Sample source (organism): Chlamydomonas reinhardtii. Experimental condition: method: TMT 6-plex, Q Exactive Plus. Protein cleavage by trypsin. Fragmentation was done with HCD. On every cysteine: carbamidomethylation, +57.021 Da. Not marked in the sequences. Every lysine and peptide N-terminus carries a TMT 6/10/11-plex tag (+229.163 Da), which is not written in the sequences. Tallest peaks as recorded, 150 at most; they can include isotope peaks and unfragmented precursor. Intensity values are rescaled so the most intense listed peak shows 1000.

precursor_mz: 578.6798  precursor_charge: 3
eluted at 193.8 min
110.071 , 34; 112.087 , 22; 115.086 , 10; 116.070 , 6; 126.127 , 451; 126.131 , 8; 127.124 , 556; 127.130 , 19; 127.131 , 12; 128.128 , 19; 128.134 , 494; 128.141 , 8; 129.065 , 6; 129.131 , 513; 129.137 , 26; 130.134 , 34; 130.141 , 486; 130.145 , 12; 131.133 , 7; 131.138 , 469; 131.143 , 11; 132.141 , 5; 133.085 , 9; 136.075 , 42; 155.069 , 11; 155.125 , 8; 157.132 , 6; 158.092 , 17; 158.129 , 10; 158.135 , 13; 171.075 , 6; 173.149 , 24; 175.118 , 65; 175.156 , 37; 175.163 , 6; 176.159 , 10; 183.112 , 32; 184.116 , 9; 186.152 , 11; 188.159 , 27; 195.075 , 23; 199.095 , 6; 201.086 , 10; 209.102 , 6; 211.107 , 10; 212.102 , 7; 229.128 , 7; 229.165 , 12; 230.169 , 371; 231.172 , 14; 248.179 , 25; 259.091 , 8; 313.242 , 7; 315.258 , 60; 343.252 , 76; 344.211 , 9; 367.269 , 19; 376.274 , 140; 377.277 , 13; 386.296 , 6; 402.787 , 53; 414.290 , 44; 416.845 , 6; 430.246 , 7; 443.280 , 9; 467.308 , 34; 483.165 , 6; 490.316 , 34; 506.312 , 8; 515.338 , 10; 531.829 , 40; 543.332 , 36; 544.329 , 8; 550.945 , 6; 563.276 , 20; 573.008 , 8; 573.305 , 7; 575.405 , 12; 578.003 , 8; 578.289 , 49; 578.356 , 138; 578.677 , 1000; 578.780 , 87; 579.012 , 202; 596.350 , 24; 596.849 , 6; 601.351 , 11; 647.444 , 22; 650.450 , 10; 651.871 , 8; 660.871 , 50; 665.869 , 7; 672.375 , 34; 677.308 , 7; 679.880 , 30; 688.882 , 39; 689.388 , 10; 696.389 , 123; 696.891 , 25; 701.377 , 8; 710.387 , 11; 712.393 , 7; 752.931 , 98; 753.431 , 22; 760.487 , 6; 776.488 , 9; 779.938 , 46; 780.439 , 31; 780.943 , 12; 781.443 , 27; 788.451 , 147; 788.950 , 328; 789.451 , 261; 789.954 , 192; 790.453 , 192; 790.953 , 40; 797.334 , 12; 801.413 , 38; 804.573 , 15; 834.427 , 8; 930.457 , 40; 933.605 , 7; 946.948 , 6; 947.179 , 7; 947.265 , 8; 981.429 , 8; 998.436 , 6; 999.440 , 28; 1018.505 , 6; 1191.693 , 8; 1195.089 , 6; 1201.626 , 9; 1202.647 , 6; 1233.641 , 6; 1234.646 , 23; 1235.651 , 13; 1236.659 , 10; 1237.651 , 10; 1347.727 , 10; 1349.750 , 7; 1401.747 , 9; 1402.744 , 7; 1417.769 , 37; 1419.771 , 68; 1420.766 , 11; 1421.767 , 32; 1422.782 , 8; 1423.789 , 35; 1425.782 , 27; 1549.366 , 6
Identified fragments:
376.274	y1
367.269	y2^2+
804.573	y3
402.787	y3^2+
933.605	y4
467.308	y4^2+
531.829	y5^2+
1191.693	y6
596.350	y6^2+
660.871	y7^2+
696.389	y8^2+
343.252	b1
414.290	b2
543.332	b3
672.375	b4
801.413	b5
930.457	b6
679.880	b8^2+
651.871	y7-H2O^2+
315.258	a1
386.296	a2
515.338	a3
578.677	parent^3+
230.169	whole tag
126.127	reporter ion
126.131	reporter ion
127.124	reporter ion
127.130	reporter ion
127.131	reporter ion
128.128	reporter ion
128.134	reporter ion
128.141	reporter ion
129.131	reporter ion
129.137	reporter ion
130.134	reporter ion
130.141	reporter ion
130.145	reporter ion
131.133	reporter ion
131.138	reporter ion
131.143	reporter ion
132.141	reporter ion isotope
231.172	whole tag isotope
377.277	y1 isotope
579.012	parent^3+ isotope
596.849	y6^2+ isotope
696.891	y8^2+ isotope
Top candidate: LAEEEEAKK (0.99)
Modifications: only the fixed ones
Formula: C68[13C]12H135N14[15N]3O24
Calculated monoisotopic mass: 1733.0180 Da
Precursor error: -0.2 ppm
Explained intensity: 66%
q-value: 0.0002
Species: Chlamydomonas reinhardtii
Measured neutral mass: 1733.018 Da
Stretches of unproven order: none